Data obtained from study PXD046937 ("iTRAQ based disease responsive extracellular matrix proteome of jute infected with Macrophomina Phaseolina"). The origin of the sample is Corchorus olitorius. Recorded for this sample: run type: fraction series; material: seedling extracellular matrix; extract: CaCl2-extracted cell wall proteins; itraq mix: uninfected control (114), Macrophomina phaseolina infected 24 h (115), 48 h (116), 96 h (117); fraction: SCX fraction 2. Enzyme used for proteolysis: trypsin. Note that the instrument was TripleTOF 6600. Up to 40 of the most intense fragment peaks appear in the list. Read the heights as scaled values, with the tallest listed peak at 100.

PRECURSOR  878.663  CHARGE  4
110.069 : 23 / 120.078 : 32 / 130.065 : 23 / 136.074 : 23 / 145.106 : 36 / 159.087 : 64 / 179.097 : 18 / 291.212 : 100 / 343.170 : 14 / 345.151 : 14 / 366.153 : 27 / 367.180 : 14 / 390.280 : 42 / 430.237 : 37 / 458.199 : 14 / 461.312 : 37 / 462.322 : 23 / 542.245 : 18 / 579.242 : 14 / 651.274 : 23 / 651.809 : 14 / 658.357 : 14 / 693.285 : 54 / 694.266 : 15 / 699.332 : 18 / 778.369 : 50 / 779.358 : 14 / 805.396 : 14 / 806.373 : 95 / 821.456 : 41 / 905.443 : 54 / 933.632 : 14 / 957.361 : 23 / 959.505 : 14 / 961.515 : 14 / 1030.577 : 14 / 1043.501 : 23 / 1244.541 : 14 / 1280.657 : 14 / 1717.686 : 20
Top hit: (+144.10)-IGDC(+45.99)NLVHSDGPYGENLAWSSGDLSGTDAVK(+144.10) (very likely, 90%)
Modified residues: an iTRAQ 4-plex tag on the N-terminus, methylthio (MMTS) blocking on C4 and an iTRAQ 4-plex tag on K31
Molecular formula: C144[13C]6H231N39[15N]2O52S2
Calculated monoisotopic mass: 3510.6275 Da
Share of listed intensity explained: 49%
Backbone bonds with an ion: 11 of 30
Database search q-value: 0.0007
Protein's organism: Corchorus olitorius
Fragment matches:
mz,ion
110.069,Imm-H
136.074,Imm-Y
291.212,y1
390.280,y2
430.237,b3
461.312,y3
579.242,b4
693.285,b5
806.373,b6
821.456,y7
905.443,b7
1244.541,b10
1280.657,y12